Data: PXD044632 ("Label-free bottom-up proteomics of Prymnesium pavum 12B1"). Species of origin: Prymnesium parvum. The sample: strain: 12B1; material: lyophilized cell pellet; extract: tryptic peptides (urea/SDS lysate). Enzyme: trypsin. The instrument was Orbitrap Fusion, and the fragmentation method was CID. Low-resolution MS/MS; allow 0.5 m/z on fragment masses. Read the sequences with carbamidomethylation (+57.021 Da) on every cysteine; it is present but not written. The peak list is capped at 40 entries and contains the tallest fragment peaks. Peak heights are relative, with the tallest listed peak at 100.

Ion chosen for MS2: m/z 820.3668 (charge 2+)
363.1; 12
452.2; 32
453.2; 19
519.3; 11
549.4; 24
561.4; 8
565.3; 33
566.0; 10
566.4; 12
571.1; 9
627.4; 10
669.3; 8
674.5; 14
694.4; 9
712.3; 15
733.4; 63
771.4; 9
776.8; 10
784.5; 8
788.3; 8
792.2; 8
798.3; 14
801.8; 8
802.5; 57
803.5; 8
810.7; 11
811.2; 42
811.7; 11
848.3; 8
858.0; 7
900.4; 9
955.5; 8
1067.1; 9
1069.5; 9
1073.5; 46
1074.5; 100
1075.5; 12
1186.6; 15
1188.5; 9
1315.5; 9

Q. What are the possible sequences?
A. SSPLDANDQYWSTR
Confidence: 99%
Not ruled out: none

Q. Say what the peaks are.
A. y3 (363.1), y4 (549.4), y5 (712.3), y7 (955.5), y8 (1069.5), y12^2 (733.4), y13^2 (776.8), y5-H2O (694.4), b10-H2O (1073.5), b10-NH3 (1074.5), a9 (900.4), b6 or y9^2 (571.1), prec-H2O^2 (811.2), b10-NH3 isotope (1075.5)